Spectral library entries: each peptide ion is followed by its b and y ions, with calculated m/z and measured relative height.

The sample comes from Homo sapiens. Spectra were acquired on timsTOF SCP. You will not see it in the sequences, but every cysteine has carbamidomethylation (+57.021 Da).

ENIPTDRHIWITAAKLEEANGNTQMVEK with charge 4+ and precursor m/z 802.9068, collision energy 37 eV
<pre>
244.093 | 56 = b2
276.155 | 72 = y2
357.177 | 54 = b3
375.224 | 35 = y3
453.721 | 100 = y8^2
454.230 | 42 = b4
482.236 | 56 = b8^2
506.264 | 41 = y4
538.778 | 55 = b9^2
546.261 | 76 = y10^2
555.277 | 95 = b5
631.817 | 43 = b10^2
634.323 | 63 = y5
670.304 | 41 = b6
688.359 | 81 = b11^2
735.371 | 97 = y6
738.883 | 60 = b12^2
774.402 | 56 = b13^2
795.893 | 41 = y14^2
849.413 | 29 = y7
866.930 | 59 = y16^2
906.435 | 8 = y8
917.454 | 42 = y17^2
930.510 | 72 = b16^2
963.464 | 36 = b8
995.031 | 75 = b17^2
1020.478 | 35 = y9
1091.515 | 39 = y10
1349.600 | 28 = y12
</pre>

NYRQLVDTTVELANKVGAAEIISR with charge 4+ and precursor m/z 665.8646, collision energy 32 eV
<pre>
262.151 | 41 = y2
278.114 | 67 = b2
309.184 | 26 = y5^2
338.182 | 57 = b5^2
375.235 | 31 = y3
434.215 | 9 = b3
445.230 | 43 = b7^2
488.319 | 94 = y4
495.754 | 51 = b8^2
522.314 | 57 = y10^2
546.278 | 49 = b9^2
562.273 | 59 = b4
579.336 | 41 = y11^2
614.854 | 71 = y12^2
617.362 | 63 = y5
671.396 | 64 = y13^2
675.357 | 17 = b5
688.399 | 56 = y6
735.917 | 87 = y14^2
759.436 | 78 = y7
774.426 | 42 = b6
785.452 | 29 = y15^2
809.415 | 81 = b14^2
816.457 | 29 = y8
886.499 | 35 = y17^2
889.453 | 49 = b7
915.526 | 42 = y9
944.013 | 100 = y18^2
990.500 | 15 = b8
1091.548 | 17 = b9
1157.664 | 15 = y11
</pre>

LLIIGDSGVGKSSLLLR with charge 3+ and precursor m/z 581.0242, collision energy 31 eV
<pre>
227.175 | 38 = b2
288.203 | 92 = y2
340.259 | 73 = b3
401.287 | 54 = y3
514.371 | 51 = y4
515.324 | 54 = y10^2
558.840 | 45 = y11^2
601.403 | 40 = y5
614.351 | 40 = b13^2
616.354 | 55 = y12^2
644.865 | 100 = y13^2
688.435 | 35 = y6
701.407 | 96 = y14^2
757.949 | 87 = y15^2
814.491 | 58 = y16^2
816.530 | 46 = y7
873.552 | 53 = y8
972.620 | 24 = y9
1029.641 | 54 = y10
1116.674 | 31 = y11
1288.722 | 33 = y13
1340.778 | 8 = b14
</pre>

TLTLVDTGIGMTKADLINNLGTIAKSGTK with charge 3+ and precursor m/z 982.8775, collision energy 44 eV
<pre>
215.139 | 31 = b2
316.187 | 59 = b3
429.271 | 80 = b4
488.295 | 57 = y10^2
520.309 | 45 = y5
528.339 | 49 = b5
591.346 | 38 = y6
602.338 | 100 = y12^2
643.366 | 71 = b6
704.430 | 43 = y7
805.478 | 10 = y8
862.499 | 12 = y9
</pre>

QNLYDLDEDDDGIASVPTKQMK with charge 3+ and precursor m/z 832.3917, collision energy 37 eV
<pre>
243.109 | 54 = b2
278.153 | 36 = y2
356.193 | 100 = b3
366.707 | 69 = y6^2
406.212 | 31 = y3
416.241 | 37 = y7^2
459.758 | 38 = y8^2
495.276 | 33 = y9^2
519.256 | 60 = b4
534.307 | 39 = y4
551.818 | 49 = y10^2
580.329 | 23 = y11^2
634.283 | 36 = b5
635.354 | 41 = y5
637.842 | 44 = y12^2
695.356 | 36 = y13^2
732.407 | 46 = y6
752.869 | 44 = y14^2
817.391 | 30 = y15^2
831.476 | 71 = y7
862.394 | 32 = b7
874.904 | 47 = y16^2
918.508 | 18 = y8
931.446 | 41 = y17^2
988.959 | 25 = y18^2
989.545 | 43 = y9
1070.491 | 43 = y19^2
1127.033 | 25 = y20^2
</pre>